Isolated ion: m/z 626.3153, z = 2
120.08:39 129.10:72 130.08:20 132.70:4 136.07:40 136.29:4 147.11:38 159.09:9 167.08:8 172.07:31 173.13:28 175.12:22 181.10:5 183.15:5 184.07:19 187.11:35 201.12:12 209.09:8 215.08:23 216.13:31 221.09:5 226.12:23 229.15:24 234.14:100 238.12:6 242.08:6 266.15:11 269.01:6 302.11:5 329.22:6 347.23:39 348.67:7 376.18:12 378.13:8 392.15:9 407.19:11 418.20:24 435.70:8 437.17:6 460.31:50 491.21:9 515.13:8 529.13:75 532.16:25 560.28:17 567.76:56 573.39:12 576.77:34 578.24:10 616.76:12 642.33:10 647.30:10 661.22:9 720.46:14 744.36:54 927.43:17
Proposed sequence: (+43.01)-GNSDDFILISK
Confidence: 90%
Mods: carbamylation on the N-terminus
Precursor error: +1.4 ppm
Share of listed intensity explained: 44%
Bonds covered: 8 of 10
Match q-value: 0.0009
Protein match: TBC1 domain family member 5 (TBC1D5, Q92609)
Position in protein: 710-720
Neutral mass: 1250.616 Da
Residues the ladder does not order: G1-N2
Identified fragments: 120.08 is imm. F; 129.10 is y(1)-H2O; 130.08 is y(1)-NH3; 147.11 is y(1); 215.08 is b(2); 216.13 is y(2)-H2O; 234.14 is y(2); 302.11 is b(3); 329.22 is y(3)-H2O; 347.23 is y(3); 376.18 is internal DFI; 378.13 is internal DDF; 460.31 is y(4); 491.21 is internal DDFI; 515.13 is b(5)-NH3; 532.16 is b(5); 573.39 is y(5); 661.22 is b(6)-H2O; 720.46 is y(6)

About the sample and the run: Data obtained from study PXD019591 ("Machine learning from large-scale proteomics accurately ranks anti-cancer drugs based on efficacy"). The sample was taken from Homo sapiens. Experimental condition: material: cancer cell line. Proteolysis was carried out with trypsin. The mass spectrometer used for acquisition was Q Exactive Plus.